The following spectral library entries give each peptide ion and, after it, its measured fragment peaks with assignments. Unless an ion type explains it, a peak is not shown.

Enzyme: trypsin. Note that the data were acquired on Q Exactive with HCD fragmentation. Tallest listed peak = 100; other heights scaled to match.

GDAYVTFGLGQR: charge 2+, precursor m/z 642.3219
120.0810	6	F immonium
136.0756	33	Y immonium
173.0554	5	b2
173.1284	1	int(VT-CO)
175.1189	7	y1
201.1231	2	int(VT)
207.1127	8	int(AY-CO)
216.0975	4	a3
226.0818	2	b3-H2O
235.1073	8	int(AY)
235.1436	8	int(YV-CO)
244.0925	30	b3
263.1387	5	int(YV)
303.1764	2	y2
334.1745	3	int(AYV)
350.1345	2	int(DAY)
360.1982	13	y3
379.1604	16	a4
389.1434	3	b4-H2O
407.1558	16	b4
473.2827	5	y4
478.2285	7	a5
488.2138	1	b5-H2O
506.2238	6	b5
511.7744	2	y9-H2O^2
513.2785	2	y5-NH3
530.3041	28	y5
607.2701	1	b6
677.3713	32	y6
761.3967	3	y7-NH3
778.4189	100	y7
859.4752	3	y8-H2O
877.4874	50	y8
1040.5490	8	y9
ID confidence: 99%